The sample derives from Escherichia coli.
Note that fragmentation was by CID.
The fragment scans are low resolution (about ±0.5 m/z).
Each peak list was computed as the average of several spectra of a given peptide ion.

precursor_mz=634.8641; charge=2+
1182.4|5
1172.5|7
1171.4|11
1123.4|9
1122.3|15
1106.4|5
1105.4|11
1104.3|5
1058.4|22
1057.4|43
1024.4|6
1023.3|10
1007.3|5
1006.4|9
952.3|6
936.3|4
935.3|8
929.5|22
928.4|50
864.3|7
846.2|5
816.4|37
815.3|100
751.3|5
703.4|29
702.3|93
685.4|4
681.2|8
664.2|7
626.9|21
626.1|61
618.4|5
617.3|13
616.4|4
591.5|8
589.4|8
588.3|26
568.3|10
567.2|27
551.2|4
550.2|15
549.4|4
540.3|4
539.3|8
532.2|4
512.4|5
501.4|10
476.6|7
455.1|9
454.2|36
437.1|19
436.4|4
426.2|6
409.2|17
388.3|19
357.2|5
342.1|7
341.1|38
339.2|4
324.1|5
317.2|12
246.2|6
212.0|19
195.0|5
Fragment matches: 246.2 -> y2; 317.2 -> y3; 388.3 -> y4; 501.4 -> y5; 588.3 -> y6; 702.3 -> y7; 815.3 -> y8; 928.4 -> y9; 1057.4 -> y10; 1171.4 -> y11; 212.0 -> b2; 341.1 -> b3; 454.2 -> b4; 567.2 -> b5; 681.2 -> b6; 952.3 -> b9; 1023.3 -> b10; 1122.3 -> b11; 685.4 -> y7-NH3; 195.0 -> b2-NH3; 324.1 -> b3-NH3; 437.1 -> b4-NH3; 550.2 -> b5-NH3; 664.2 -> b6-NH3; 751.3 -> b7-NH3; 864.3 -> b8-NH3; 935.3 -> b9-NH3; 1006.4 -> b10-NH3; 1105.4 -> b11-NH3; 426.2 -> a4; 539.3 -> a5; 626.1 -> prec-H2O++; 455.1 -> b4 iso1; 551.2 -> b5-NH3 iso1; 568.3 -> b5 iso1; 589.4 -> y6 iso1; 703.4 -> y7 iso1; 816.4 -> y8 iso1; 929.5 -> y9 iso1; 936.3 -> b9-NH3 iso1; 1007.3 -> b10-NH3 iso1; 1024.4 -> b10 iso1; 1058.4 -> y10 iso1; 1106.4 -> b11-NH3 iso1; 1123.4 -> b11 iso1; 1172.5 -> y11 iso1
Call: PNELLNSLAAVK (98%)
Formula: C56H97N15O18
Backbone bonds with an ion: 11 of 11